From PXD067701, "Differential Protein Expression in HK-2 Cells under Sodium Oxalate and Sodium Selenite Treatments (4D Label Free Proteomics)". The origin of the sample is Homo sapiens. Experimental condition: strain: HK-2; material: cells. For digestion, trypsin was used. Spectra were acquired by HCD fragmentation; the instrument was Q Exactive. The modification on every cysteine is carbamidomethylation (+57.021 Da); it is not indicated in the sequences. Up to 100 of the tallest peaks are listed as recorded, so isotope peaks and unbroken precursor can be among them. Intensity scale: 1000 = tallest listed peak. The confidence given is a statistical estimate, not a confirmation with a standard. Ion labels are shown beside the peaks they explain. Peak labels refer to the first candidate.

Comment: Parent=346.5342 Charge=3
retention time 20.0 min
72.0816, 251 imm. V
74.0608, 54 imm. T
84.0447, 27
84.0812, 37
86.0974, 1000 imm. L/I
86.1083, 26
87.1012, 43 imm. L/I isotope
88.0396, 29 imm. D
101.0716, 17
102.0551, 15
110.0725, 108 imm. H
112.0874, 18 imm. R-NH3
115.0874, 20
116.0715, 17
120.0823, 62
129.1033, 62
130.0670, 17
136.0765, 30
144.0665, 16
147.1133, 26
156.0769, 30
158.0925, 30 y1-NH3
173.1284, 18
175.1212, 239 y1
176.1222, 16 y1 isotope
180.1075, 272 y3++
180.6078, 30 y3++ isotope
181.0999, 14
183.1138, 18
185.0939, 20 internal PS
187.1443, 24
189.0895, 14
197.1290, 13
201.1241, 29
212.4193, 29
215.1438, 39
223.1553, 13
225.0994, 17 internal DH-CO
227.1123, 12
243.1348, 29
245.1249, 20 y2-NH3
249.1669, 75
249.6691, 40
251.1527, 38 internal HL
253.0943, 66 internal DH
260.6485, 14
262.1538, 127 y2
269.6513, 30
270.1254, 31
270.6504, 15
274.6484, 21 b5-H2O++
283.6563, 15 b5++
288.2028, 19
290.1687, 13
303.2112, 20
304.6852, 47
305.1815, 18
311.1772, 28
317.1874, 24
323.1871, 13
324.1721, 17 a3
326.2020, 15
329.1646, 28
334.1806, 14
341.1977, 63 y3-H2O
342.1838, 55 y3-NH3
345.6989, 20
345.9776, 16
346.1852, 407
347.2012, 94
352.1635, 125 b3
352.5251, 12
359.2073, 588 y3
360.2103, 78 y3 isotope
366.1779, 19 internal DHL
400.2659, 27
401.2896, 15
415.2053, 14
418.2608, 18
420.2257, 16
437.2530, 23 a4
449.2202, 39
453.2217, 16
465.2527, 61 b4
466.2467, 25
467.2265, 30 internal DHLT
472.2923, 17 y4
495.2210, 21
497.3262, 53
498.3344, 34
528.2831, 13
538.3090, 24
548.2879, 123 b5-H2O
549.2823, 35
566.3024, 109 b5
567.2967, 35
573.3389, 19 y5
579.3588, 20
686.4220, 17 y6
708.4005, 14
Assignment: VDHLTIPSR - 0.99
Formula: C45H76N14O14
Bonds covered: 6 of 8
Protein's organism: Homo sapiens
Termini: one end was not made by the enzyme
Order not fixed by the main ion series: V1-H3